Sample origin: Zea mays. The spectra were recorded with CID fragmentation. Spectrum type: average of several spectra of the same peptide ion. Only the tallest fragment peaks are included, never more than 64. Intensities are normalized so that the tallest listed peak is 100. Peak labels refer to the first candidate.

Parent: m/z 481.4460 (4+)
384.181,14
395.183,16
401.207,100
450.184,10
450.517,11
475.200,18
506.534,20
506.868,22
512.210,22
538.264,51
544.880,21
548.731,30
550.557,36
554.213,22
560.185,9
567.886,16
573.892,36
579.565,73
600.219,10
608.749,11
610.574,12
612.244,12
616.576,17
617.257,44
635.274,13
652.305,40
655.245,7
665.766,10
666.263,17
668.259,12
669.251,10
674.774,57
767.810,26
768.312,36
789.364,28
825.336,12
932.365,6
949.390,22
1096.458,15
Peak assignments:
y(3): 401.207
y(13)(3+): 579.565
y(10)(2+): 674.774
y(4): 538.264
y(9)(2+): 617.257
y(5): 652.305
y(11)(2+) iso1: 768.312
y(12)(3+): 550.557
y(8)(2+): 548.731
y(6): 789.364
y(11)(2+): 767.810
y(11)(3+): 512.210
y(7): 949.390
y(7)(2+): 475.200
y(10)-NH3(2+): 666.263
y(6)(2+): 395.183
y(8): 1096.458
y(3)-NH3: 384.181
y(5)-NH3: 635.274
y(9)-NH3(2+): 608.749
y(10)(3+) iso1: 450.517
y(10)(3+): 450.184
y(10)-H2O(2+): 665.766
internal DHFC(+57.02): 560.185
y(7)-NH3: 932.365
Assignment: GESN(+0.98)WDHFC(+57.02)HNHPER
Certainty: 0.99
Chemical formula: C81H107N27O27S | Calculated mass: 1921.7550 Da | Intensity explained: 76% | Backbone bonds with an ion: 11 of 14